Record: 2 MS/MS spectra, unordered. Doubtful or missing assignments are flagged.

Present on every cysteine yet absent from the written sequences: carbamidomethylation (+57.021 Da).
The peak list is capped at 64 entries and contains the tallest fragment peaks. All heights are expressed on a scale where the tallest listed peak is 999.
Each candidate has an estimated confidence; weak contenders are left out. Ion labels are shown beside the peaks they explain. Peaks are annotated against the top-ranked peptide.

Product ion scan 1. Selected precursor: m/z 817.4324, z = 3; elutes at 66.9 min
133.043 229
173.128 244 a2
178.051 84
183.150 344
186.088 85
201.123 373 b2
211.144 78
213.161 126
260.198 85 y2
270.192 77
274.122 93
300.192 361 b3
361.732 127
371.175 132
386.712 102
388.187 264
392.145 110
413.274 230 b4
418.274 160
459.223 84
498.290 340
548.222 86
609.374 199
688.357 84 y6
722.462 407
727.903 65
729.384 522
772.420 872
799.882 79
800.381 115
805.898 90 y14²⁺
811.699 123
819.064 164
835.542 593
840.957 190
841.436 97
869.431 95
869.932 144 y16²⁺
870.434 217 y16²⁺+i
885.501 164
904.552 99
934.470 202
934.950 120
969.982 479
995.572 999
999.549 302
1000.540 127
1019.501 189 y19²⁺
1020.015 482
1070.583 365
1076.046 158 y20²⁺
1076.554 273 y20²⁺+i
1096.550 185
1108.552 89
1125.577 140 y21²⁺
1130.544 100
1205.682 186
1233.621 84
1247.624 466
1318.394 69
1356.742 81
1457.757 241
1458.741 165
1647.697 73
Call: SIVIVAEGAIDSELN[+0.9840]HISPEDIK - 0.65
Observed mass: 2449.275 Da

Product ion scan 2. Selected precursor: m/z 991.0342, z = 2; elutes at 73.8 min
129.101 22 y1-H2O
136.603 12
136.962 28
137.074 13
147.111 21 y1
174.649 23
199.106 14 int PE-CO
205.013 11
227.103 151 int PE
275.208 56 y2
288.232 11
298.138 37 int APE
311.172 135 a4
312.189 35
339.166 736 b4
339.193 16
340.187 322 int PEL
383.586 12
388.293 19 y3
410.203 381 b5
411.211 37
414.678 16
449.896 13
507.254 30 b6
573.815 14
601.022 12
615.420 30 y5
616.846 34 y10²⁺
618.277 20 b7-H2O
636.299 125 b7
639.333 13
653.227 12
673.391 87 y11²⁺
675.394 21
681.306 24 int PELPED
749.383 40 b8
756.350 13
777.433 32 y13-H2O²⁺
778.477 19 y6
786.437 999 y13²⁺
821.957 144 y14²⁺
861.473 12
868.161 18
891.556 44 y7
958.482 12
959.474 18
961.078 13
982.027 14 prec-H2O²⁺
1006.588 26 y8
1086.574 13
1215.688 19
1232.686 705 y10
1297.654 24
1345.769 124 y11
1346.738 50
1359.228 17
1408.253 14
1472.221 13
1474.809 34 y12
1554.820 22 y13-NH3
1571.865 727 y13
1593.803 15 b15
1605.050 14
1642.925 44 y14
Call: AN[-17.0265]GLAPELPEDLYNLIKK - 0.70
Observed mass: 1980.054 Da

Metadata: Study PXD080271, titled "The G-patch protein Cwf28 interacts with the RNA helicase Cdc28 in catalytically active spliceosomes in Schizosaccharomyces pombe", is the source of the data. Source organism: Schizosaccharomyces pombe. Proteins were subjected to digestion with trypsin. The instrument in this experiment was LTQ Orbitrap Elite; ions were fragmented by HCD.